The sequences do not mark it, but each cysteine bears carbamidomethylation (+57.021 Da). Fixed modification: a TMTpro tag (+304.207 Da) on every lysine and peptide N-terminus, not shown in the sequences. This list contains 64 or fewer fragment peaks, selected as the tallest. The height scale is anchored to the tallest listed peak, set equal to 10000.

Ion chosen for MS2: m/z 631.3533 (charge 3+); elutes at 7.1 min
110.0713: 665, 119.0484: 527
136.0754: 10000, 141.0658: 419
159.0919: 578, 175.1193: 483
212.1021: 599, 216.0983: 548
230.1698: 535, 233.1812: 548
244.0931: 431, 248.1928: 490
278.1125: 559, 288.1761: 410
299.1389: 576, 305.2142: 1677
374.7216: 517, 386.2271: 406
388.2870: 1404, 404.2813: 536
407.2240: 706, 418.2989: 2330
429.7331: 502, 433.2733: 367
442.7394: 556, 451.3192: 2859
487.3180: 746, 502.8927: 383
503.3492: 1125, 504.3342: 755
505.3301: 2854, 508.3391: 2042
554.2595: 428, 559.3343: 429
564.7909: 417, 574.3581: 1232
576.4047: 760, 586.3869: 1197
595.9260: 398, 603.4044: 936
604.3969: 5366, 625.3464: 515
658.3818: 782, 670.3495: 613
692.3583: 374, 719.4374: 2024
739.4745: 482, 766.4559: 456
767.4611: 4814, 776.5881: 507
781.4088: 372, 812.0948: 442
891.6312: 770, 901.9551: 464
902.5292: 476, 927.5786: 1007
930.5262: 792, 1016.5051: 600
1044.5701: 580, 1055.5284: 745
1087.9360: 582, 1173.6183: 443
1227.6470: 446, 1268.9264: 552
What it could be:
#1 ISVYYNEAT[-18.0106]GGK: highly likely
Theoretical neutral mass: 1891.0337 Da
Precursor mass error: +2.3 ppm
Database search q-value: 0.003
Protein: Tubulin beta chain (TUBB, P07437)
Residues: 47-58
Protein's organism: Homo sapiens
Precursor neutral mass: 1891.038 Da
Residues whose order the peaks leave open: A8-G10
Interpreted peaks: 451.3192 [y1], 508.3391 [y2], 719.4374 [y5], 418.2989 [b1], 505.3301 [b2], 604.3969 [b3], 767.4611 [b4], 930.5262 [b5], 1044.5701 [b6], 1173.6183 [b7], 487.3180 [b2-18], 586.3869 [b3-18], 576.4047 [a3], 902.5292 [a5], 625.3464 [precursor-18^3], 141.0658 [internal-T[-18.0106]G], 212.1021 [internal-AT[-18.0106]G], 216.0983 [internal-NE-28], 244.0931 [internal-NE], 278.1125 [internal-YN], 136.0754 [immonium Y], 305.2142 [intact tag]

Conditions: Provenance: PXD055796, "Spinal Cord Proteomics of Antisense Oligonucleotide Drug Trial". Taxon: Homo sapiens. Experimental condition: run type: fraction series; material: spinal cord tissue; extract: high-pH reversed-phase peptide fraction; fraction: 06. Enzyme: trypsin. Data were collected with HCD fragmentation on Orbitrap Astral.